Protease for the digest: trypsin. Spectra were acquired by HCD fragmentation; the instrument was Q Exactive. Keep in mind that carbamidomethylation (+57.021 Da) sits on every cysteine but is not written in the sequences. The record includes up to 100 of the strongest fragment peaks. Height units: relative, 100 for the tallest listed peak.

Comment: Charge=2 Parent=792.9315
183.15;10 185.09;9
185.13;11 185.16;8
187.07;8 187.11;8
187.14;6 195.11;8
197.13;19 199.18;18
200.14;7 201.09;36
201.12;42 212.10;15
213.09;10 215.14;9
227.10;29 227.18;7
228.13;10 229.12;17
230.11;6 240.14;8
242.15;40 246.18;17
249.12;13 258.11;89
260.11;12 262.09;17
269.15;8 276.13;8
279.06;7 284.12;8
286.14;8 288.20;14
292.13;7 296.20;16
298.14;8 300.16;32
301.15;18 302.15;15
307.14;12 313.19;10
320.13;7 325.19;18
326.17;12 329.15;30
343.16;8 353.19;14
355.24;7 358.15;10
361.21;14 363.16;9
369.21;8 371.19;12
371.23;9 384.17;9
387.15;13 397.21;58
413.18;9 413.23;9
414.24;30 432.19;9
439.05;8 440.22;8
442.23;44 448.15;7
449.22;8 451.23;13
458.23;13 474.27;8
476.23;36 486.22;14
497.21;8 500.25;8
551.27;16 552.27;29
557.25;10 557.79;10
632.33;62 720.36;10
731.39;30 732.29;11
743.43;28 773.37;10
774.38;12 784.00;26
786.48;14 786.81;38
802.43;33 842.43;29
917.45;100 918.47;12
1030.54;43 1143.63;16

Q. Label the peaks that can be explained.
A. 246.18 y2 +VK; 361.21 y3 +D; 476.23 y4 +D; 632.33 y6 +GV; 731.39 y7 +V; 802.43 y8 +A; 917.45 y9 +N[+0.9840]; 1030.54 y10 +I; 1143.63 y11 +L; 201.09 b2 +AE; 258.11 b3 +G; 329.15 b4 +A; 442.23 b5 +L; 458.23 y4-H2O; 230.11 a3; 301.15 a4; 414.24 a5; 228.13 int AVG; 242.15 int GAL; 286.14 int N[+0.9840]AV; 300.16 int IN[+0.9840]A; 343.16 int N[+0.9840]AVG; 371.19 int EGAL; 387.15 int GVDD

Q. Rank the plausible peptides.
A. AEGALLIN[+0.9840]AVGVDDVK, near certain